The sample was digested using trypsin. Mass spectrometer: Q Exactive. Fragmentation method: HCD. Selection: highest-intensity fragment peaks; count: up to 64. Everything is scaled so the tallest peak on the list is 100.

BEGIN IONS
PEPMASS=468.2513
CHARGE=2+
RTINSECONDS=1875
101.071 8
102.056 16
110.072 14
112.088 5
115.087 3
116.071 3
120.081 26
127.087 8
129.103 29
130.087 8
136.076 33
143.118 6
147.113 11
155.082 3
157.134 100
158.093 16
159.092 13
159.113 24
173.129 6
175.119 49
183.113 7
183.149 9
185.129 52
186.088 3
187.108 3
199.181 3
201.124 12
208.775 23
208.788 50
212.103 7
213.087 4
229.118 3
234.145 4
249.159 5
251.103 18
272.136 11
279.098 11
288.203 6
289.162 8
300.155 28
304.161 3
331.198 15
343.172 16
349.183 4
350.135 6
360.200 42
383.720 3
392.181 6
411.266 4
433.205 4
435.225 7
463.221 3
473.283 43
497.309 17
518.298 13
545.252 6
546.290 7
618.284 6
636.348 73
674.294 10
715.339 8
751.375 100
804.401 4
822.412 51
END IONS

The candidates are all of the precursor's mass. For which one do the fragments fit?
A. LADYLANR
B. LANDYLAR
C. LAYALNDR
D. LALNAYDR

The answer is LADYLANR, option A.

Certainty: firm, 99%
Explained peaks: 175.12: y(1); 289.16: y(2); 360.20: y(3); 473.28: y(4); 636.35: y(5); 751.38: y(6); 822.41: y(7); 185.13: b(2); 300.16: b(3); 463.22: b(4); 158.09: y(1)-NH3; 272.14: y(2)-NH3; 343.17: y(3)-NH3; 804.40: y(7)-H2O; 157.13: a(2); 435.23: a(4); 186.09: internal AN; 251.10: internal DY-CO; 279.10: internal DY; 350.14: internal ADY; 392.18: internal DYL; 112.09: Imm-R-NH3; 136.08: Imm-Y